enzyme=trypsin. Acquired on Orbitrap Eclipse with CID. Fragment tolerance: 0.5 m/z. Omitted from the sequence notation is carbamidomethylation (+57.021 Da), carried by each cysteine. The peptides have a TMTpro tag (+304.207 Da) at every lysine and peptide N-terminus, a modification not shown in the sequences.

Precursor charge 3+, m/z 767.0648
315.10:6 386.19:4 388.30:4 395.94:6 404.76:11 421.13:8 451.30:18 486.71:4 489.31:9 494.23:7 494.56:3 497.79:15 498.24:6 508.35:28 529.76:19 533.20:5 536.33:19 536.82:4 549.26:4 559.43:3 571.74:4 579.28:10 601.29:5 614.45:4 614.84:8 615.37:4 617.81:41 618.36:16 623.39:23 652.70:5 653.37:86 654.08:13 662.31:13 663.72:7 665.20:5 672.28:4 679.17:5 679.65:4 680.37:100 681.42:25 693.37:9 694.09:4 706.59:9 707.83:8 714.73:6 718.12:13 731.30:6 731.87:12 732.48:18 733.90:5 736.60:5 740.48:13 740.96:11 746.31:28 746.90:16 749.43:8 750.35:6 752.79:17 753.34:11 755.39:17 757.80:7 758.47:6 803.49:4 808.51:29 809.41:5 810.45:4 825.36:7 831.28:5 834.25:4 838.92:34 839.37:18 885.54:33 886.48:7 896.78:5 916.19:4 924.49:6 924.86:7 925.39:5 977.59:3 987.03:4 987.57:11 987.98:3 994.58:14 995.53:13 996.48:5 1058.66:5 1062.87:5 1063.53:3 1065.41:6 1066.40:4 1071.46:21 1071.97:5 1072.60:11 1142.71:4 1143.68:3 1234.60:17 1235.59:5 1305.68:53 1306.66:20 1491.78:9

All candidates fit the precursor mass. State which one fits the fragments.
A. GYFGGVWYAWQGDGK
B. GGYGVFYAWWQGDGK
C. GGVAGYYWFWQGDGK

Option: A; peptide: GYFGGVWYAWQGDGK. A count of matched b and y ions gives 19 for A, 13 for B and 13 for C.

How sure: 0.99
Annotated peaks:
mz,ion
404.76,y5^2+
451.30,y1
497.79,y6^2+
508.35,y2
536.33,b7^2+
614.84,y8^2+
617.81,b8^2+
623.39,y3
653.37,b9^2+
662.31,y4-18
672.28,b3
680.37,y4
681.42,y4 M+1
746.31,b10^2+
758.47,a5
808.51,y5
809.41,y5 M+1
838.92,b12^2+
885.54,b6
886.48,b6 M+1
994.58,y6
1071.46,b7
1234.60,b8
1235.59,b8 M+1
1305.68,b9
1306.66,b9 M+1
1491.78,b10